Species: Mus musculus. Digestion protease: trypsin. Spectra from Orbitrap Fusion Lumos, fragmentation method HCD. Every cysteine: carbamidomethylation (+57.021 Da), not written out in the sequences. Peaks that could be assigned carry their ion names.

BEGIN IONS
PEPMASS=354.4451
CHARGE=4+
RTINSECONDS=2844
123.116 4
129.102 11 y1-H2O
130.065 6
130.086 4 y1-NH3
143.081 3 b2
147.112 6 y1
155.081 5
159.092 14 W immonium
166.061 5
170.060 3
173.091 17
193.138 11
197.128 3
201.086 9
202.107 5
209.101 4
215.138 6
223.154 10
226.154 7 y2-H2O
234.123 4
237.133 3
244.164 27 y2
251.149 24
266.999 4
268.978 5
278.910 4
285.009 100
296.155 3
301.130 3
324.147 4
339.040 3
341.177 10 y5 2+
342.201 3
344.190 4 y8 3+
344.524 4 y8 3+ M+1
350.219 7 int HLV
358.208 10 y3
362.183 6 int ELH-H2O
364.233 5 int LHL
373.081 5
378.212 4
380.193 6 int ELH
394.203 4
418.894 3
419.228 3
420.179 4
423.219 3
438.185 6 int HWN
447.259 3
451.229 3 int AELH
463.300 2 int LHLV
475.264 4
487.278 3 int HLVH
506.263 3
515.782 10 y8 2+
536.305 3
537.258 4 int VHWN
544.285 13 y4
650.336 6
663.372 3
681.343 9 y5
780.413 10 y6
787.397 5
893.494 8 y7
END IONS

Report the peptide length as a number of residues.
The peptide has 12 residues.

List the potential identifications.
AAELHLVHWNPK - 0.99

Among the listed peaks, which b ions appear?
b2.

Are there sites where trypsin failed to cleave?
No.

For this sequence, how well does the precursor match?
Compared with the calculated m/z (354.4452), the error amounts to -0.3 ppm.